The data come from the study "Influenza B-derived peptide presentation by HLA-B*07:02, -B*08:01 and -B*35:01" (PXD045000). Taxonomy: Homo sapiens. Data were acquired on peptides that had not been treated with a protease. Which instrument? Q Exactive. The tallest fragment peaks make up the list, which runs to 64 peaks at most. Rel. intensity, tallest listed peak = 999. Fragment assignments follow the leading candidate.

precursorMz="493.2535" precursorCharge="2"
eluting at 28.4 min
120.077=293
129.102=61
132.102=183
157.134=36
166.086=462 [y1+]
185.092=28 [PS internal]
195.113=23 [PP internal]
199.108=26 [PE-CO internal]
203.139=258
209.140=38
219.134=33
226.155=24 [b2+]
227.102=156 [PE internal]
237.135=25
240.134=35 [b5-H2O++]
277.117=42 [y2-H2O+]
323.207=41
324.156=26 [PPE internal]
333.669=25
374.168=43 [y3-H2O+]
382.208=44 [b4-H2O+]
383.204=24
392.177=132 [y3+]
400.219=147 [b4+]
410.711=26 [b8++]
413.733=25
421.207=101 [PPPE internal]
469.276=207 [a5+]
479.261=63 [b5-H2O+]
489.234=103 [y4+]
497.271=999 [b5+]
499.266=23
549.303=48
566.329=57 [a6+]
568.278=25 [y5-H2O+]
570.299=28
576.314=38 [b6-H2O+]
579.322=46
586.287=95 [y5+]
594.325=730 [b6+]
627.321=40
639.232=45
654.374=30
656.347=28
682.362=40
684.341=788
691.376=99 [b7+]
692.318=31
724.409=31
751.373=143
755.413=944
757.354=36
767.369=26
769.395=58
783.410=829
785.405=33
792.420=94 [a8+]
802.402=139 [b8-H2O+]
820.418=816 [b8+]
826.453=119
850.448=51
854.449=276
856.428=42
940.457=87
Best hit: KPSSPPPEF
Probability correct: 99%
PTMs: none
Formula: C46H68N10O14
Precursor error: +0.8 ppm
Matched intensity: 50%
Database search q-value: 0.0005
Protein match: Zinc transporter 6 (SLC30A6, Q6NXT4)
Measured neutral mass: 984.492 Da
Further peaks fit a co-eluting peptide: GPRSTAGGVAL, 2+, precursor 493.27. Ions: 132.10 is y1+ | 203.14 is y2+ | 499.27 is b5+ | 570.30 is b6+ | 627.32 is b7+ | 684.34 is b8+ | 783.41 is b9+ | 854.45 is b10+